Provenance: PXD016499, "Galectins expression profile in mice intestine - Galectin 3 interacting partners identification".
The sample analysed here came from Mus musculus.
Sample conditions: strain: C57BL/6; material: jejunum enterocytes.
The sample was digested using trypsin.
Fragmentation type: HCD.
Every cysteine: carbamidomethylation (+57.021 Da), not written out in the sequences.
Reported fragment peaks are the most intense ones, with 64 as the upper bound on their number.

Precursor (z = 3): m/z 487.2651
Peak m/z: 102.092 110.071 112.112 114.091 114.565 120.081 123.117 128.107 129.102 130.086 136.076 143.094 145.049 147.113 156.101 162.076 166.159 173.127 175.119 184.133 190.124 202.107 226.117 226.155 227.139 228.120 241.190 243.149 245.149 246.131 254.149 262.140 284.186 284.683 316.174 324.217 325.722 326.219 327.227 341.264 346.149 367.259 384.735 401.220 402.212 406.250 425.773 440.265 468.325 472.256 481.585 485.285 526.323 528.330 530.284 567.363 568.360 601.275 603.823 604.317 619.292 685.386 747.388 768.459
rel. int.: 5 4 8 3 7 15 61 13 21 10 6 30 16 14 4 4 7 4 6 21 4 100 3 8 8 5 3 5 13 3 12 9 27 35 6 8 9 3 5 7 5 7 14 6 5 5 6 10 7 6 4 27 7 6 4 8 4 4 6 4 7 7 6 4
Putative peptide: [Delta:H(2)C(2)]-LNFAQLKEEVDK
ID confidence: strong
Backbone bonds with an ion: 7 of 11; From protein: Medium-chain acyl-CoA ligase ACSF2, mitochondrial (Acsf2, Q8VCW8); Position in protein: 100-111; Measured neutral mass: 1458.773 Da; Residues the ladder does not order: L1-N2, Q5-L6, E8-V10
Peaks accounted for: 129.102 y1-18, 120.081 immonium F, 147.113 y1, 254.149 b2, 130.086 y1-17, 262.140 y2, 226.155 a2, 112.112 a1, 619.292 y5, 401.220 b3, 472.256 b4, 603.823 y10(2+), 747.388 y6, 481.585 p-17(3+), 530.284 y9(2+), 601.275 y5-18